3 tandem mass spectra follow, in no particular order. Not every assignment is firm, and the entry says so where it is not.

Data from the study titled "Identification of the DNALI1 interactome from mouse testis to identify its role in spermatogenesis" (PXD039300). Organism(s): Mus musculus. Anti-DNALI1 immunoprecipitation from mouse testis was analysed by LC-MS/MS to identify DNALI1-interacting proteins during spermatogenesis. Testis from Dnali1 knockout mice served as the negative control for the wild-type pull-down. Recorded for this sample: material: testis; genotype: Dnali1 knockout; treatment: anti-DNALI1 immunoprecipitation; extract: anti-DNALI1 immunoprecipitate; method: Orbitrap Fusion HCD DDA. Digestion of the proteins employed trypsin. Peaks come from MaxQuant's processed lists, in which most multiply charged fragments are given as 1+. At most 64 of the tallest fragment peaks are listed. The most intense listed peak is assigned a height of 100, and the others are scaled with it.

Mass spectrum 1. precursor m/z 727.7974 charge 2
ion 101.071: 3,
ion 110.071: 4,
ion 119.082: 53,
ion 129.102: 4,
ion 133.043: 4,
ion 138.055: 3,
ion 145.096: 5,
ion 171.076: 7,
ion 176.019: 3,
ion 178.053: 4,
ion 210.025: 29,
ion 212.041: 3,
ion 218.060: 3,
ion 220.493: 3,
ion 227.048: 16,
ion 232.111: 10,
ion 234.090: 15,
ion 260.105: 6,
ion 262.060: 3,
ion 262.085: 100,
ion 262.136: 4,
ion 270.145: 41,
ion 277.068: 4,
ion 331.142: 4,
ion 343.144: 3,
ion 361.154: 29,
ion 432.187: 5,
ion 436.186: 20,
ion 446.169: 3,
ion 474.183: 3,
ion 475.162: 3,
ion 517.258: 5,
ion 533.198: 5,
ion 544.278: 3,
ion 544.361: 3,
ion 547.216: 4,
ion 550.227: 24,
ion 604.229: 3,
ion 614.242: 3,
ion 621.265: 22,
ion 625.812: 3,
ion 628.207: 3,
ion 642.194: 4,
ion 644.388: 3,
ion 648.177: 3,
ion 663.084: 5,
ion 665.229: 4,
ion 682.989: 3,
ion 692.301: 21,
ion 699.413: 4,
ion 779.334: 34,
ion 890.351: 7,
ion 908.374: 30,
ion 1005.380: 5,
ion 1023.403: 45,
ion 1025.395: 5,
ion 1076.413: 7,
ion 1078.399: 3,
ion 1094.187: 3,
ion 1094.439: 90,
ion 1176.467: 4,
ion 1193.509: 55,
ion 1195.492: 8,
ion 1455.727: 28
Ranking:
- TC[Carbamidomethyl]VADESAANC[Propionamide]DK - 90%
Intensity explained: 64%; Observed mass: 1453.580 Da; Order taken from the database: T1-C2, D12-K13
Ion assignments: {"b2+": 262.085, "y10+": 1094.439, "y11+": 1193.509, "y9+": 1023.403, "y7+": 779.334, "y8+": 908.374, "b3+": 361.154, "y4+": 550.227, "y5+": 621.265, "y6+": 692.301, "y3+": 436.186, "a2+": 234.090, "internal C[Carbamidomethyl]V-CO": 232.111, "internal C[Carbamidomethyl]V": 260.105, "b4+": 432.187, "y4-NH3+": 533.198, "b5+": 547.216, "y2+": 262.136, "y1-H2O+": 129.102, "Imm-C(cam)": 133.043, "internal C[Carbamidomethyl]VA": 331.142, "internal ANC[Propionamide]D": 475.162, "b3-H2O+": 343.144, "internal C[Carbamidomethyl]VAD": 446.169}

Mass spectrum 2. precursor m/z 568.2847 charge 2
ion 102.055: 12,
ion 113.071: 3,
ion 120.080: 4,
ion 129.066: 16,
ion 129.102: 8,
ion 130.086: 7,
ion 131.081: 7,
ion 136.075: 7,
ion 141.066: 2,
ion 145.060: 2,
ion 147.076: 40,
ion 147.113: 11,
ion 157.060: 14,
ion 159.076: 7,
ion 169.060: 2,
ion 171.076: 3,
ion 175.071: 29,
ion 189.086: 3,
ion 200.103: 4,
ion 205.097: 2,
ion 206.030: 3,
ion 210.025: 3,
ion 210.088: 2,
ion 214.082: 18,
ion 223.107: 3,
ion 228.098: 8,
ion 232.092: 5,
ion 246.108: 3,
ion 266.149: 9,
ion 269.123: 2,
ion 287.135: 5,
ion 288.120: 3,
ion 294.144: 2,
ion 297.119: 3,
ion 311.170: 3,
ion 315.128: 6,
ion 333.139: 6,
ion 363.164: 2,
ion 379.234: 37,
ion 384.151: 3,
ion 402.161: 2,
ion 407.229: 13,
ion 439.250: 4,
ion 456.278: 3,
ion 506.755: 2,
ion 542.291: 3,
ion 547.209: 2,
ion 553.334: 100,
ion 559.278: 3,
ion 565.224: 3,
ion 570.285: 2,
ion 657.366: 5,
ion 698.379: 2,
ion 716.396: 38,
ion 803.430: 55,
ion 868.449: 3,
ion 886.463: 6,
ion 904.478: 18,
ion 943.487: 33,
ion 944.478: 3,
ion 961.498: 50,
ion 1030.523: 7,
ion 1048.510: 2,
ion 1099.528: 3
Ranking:
- SSGTSYPD[Dehydrated]VLK - 85%
Intensity explained: 78%; Observed mass: 1134.555 Da; Order taken from the database: D8-L10
Ion assignments: {"y5+": 553.334, "y7+": 803.430, "y9+": 961.498, "a2+": 147.076, "y6+": 716.396, "y9-H2O+": 943.487, "b2+": 175.071, "y8+": 904.478, "b3-H2O+": 214.082, "b2-H2O+": 157.060, "internal PD[Dehydrated]VL": 407.229, "y1+": 147.113, "internal SGT-H2O": 228.098, "y1-H2O+": 129.102, "Imm-Y": 136.075, "internal GT": 159.076, "y10-H2O+": 1030.523, "y1-NH3+": 130.086, "internal GT-CO": 131.081, "b4+": 333.139, "b4-H2O+": 315.128, "y8-H2O+": 886.463, "b3+": 232.092, "y4-NH3+": 439.250, "internal SGT": 246.108, "internal TS-H2O": 171.076, "y9-NH3+": 944.478, "internal TS": 189.086, "precursor-H2O++": 559.278, "y4+": 456.278, "b6-H2O+": 565.224, "internal PD[Dehydrated]V": 294.144, "internal GT-H2O": 141.066, "b5-H2O+": 402.161, "internal SG": 145.060, "y6-H2O+": 698.379}

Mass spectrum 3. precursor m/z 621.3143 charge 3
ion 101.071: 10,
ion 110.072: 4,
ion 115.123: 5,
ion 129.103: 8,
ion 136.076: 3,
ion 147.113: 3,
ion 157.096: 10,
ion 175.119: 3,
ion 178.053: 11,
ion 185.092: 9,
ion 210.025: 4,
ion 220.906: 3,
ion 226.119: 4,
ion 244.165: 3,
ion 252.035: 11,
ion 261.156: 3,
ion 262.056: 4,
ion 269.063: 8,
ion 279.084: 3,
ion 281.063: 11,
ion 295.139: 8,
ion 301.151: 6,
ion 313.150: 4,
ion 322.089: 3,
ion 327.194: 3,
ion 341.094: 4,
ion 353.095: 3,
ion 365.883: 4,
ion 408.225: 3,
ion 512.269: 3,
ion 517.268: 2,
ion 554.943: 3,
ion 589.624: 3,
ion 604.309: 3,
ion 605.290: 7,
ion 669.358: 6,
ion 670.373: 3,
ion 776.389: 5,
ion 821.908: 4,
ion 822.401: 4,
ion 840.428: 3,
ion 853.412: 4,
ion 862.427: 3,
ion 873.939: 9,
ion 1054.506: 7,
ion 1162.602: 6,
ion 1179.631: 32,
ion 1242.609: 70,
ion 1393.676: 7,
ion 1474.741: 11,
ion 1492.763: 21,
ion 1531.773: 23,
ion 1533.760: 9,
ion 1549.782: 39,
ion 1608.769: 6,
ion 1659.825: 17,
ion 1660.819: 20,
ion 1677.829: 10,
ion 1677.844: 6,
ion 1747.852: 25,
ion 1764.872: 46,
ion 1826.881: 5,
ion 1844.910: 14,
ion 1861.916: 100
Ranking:
- PSQGPTDGSRPEPQRPR - 80%
Observed mass: 1860.921 Da
Ion assignments: {"precursor+": 1861.916, "y16+": 1764.872, "y14+": 1549.782, "y10+": 1179.631, "y16-NH3+": 1747.852, "y14-H2O+": 1531.773, "y13+": 1492.763, "y15-NH3+": 1660.819, "y15-H2O+": 1659.825, "y13-H2O+": 1474.741, "a2+": 157.096, "Imm-Q": 101.071, "y16-H2O++": 873.939, "b2+": 185.092, "b3-H2O+": 295.139, "y15+": 1677.844, "y10-NH3+": 1162.602, "internal PQ": 226.119, "b3+": 313.150, "y1+": 175.119, "y5++": 327.194, "y14+++": 517.268}